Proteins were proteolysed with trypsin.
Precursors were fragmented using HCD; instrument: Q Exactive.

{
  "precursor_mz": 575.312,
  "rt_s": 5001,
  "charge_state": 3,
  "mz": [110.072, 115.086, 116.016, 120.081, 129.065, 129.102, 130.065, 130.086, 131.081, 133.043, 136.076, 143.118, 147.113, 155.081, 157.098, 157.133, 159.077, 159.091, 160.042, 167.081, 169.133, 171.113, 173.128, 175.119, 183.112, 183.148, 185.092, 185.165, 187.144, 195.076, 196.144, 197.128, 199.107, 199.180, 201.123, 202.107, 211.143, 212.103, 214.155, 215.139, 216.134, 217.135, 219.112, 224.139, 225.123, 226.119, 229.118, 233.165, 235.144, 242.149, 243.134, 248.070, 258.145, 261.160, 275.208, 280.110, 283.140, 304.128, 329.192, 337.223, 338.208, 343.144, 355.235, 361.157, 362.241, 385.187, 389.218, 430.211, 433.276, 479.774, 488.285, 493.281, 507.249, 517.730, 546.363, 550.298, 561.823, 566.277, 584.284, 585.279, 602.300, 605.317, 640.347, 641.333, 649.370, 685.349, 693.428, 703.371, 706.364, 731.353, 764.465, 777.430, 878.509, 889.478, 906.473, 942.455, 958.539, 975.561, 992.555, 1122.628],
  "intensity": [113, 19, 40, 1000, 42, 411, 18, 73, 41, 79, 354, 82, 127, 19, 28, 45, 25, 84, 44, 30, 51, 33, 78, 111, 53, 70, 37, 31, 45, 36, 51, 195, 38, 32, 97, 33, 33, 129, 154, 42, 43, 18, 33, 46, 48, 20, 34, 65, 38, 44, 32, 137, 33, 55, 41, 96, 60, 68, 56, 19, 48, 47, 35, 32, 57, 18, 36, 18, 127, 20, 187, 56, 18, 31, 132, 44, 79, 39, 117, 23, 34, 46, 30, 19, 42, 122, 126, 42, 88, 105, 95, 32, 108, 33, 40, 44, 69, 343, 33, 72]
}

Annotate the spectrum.
147.11 (y(1)); 275.21 (y(2)); 362.24 (y(3)); 433.28 (y(4)); 546.36 (y(5)); 693.43 (y(6)); 764.47 (y(7)); 878.51 (y(8)); 975.56 (y(9)); 488.29 (y(9) 2+); 1122.63 (y(10)); 561.82 (y(10) 2+); 685.35 (y(12) 2+); 242.15 (b(2)); 355.24 (b(3)); 602.30 (b(5)); 129.10 (y(1)-H2O); 130.09 (y(1)-NH3); 958.54 (y(9)-NH3); 479.77 (y(9)-NH3 2+); 224.14 (b(2)-H2O); 225.12 (b(2)-NH3); 337.22 (b(3)-H2O); 338.21 (b(3)-NH3); 584.28 (b(5)-H2O); 731.35 (b(6)-H2O); 942.46 (b(8)-H2O); 214.16 (a(2)); 131.08 (int AS-CO); 159.08 (int AS); 173.13 (int LS-CO); 183.11 (int LS-H2O); 201.12 (int LS); 212.10 (int PN); 216.13 (int SK); 219.11 (int AF); 233.17 (int FL-CO); 248.07 (int SC(cam)); 261.16 (int FL); 283.14 (int PNA); 343.14 (int LSC(cam)-H2O); 361.16 (int LSC(cam)); 430.21 (int FPNA); 120.08 (Imm-F); 133.04 (Imm-C(cam))

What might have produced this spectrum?
QLLSC(cam)FPNAFLASKK
Certainty: 0.99

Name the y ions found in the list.
y1, y2, y3, y4, y5, y6, y7, y8, y9, y10 and y12.

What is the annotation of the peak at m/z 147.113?
The ion at m/z 147.113 is y(1), corresponding to the last residue (K), charge 1+.

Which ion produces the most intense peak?
m/z 120.081 is labelled Imm-F, which refers to the immonium ion of phenylalanine.